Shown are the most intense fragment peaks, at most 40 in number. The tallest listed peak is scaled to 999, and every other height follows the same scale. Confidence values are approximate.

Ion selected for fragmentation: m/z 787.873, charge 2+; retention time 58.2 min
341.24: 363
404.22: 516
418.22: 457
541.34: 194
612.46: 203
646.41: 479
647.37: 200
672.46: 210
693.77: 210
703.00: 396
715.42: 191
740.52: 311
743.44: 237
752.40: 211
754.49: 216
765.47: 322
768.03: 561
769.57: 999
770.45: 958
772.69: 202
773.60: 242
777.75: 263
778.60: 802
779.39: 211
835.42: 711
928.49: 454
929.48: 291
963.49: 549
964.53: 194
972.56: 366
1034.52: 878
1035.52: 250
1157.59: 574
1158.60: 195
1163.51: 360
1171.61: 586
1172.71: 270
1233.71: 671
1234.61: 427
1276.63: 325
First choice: VAQLEAQC[+71.0371]QEPC[+57.0215]K [65%]
Neutral mass: 1573.731 Da
What each peak is:
y3+	404.22
y6+	835.42
y6++	418.22
y7+	963.49
y8+	1034.52
y9+	1163.51
y10+	1276.63
y11++	703.00
b5+	541.34
b6+	612.46
b7+	740.52
b10+	1171.61
precursor-H2O++	778.60
y7+ M+1	964.53
y8+ M+1	1035.52
b10+ M+1	1172.71

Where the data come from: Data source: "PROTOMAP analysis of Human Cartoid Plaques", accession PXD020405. The origin of the sample is Homo sapiens. Sample conditions: material: carotid atherosclerotic plaque tissue; clinical group: carotid atherosclerosis; method: SDS-PAGE in-gel tryptic digest, label-free LC-MS/MS; fraction: gel band 1. Digestion was done with trypsin. Fragmentation by CID. The fragment scans are low resolution (about ±0.5 m/z).